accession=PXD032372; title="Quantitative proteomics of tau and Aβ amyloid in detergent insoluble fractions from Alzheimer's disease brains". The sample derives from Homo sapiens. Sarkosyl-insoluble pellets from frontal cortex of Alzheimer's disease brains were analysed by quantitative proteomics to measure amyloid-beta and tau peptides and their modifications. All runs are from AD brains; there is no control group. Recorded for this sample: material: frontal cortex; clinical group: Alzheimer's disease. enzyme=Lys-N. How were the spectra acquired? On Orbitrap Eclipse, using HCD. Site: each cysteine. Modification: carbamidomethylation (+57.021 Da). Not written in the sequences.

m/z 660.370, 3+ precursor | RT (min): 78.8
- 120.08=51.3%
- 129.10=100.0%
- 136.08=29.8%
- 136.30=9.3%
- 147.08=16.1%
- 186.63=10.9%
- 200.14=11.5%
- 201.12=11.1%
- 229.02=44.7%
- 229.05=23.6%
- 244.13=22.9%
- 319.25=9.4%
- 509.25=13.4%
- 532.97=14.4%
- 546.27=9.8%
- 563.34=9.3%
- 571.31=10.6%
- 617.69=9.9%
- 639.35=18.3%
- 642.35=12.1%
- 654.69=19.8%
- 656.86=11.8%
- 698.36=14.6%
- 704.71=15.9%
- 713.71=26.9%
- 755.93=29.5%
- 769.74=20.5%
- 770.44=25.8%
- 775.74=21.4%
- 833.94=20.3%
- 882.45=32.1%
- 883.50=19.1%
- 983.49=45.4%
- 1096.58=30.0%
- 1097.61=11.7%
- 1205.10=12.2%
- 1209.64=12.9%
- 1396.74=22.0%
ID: KALSAIADLLTNEHERVV
Est. probability: 90%
Elemental formula: C86H147N25O28
Source protein: Catenin delta-1 (CTNND1, O60716)
Position in protein: 710-727
Protein's organism: Homo sapiens
Residues the ladder does not order: K1-A2, S4-I6, A7-D8, N12-E13, H14-V18
Peaks accounted for: y5 = 639.35; y7 = 882.45; y8 = 983.49; y9 = 1096.58; y10 = 1209.64; y12++ = 698.36; y15++ = 833.94; b2 = 200.14; b8 = 770.44; prec-NH3+++ = 654.69